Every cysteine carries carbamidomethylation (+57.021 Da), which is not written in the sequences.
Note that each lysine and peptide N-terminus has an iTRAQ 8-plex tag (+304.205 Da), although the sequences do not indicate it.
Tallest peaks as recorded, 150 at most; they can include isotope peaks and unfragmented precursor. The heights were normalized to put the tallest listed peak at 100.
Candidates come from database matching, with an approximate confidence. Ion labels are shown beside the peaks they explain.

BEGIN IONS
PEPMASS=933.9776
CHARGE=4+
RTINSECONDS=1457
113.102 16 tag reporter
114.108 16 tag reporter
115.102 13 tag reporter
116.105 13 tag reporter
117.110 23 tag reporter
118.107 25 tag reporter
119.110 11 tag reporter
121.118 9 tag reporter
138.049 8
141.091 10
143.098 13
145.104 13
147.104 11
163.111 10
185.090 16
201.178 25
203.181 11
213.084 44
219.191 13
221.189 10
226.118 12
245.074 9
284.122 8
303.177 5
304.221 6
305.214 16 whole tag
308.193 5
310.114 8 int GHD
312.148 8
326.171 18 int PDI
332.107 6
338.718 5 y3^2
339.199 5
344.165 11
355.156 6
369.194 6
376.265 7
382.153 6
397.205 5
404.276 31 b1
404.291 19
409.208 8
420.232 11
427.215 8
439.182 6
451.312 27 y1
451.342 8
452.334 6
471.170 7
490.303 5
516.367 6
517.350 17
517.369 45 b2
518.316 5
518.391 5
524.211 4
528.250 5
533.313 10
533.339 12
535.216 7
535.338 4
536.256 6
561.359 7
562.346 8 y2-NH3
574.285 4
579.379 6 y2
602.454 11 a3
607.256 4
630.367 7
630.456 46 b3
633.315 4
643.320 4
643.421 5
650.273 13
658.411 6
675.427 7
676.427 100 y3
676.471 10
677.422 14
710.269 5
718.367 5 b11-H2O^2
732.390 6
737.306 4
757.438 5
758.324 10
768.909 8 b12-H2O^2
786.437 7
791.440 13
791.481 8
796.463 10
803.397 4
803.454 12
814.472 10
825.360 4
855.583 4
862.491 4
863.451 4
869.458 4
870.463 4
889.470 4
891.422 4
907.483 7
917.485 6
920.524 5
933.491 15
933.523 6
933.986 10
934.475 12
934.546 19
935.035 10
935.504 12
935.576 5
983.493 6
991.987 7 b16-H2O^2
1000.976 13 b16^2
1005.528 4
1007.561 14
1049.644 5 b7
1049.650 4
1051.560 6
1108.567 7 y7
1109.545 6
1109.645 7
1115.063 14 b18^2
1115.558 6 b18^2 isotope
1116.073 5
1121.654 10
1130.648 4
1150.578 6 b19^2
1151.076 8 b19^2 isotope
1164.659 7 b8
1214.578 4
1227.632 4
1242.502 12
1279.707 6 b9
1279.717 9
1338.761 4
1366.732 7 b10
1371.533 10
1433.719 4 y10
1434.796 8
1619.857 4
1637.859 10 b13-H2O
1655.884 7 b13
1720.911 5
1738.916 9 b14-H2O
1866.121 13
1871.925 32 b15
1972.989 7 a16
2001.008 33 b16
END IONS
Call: VLIPQGHDN(deam)SSTTTDEVEAPDITSEDPQK
Certainty: good
PTMs: deamidation on N9; Monoisotopic mass: 3731.8475 Da; Explained intensity: 42%; Cleavages seen: 16 of 28; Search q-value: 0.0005

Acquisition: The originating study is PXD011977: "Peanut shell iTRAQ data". The sample under study is from Arachis hypogaea. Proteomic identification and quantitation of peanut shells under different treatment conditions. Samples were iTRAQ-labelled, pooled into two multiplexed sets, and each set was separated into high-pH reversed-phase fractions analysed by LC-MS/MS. Recorded for this sample: run type: fraction series; material: shell; extract: high-pH reversed-phase peptide fraction; itraq channels: mixed treatment conditions. Protein digestion was performed with trypsin. The mass spectrometer was TripleTOF 5600.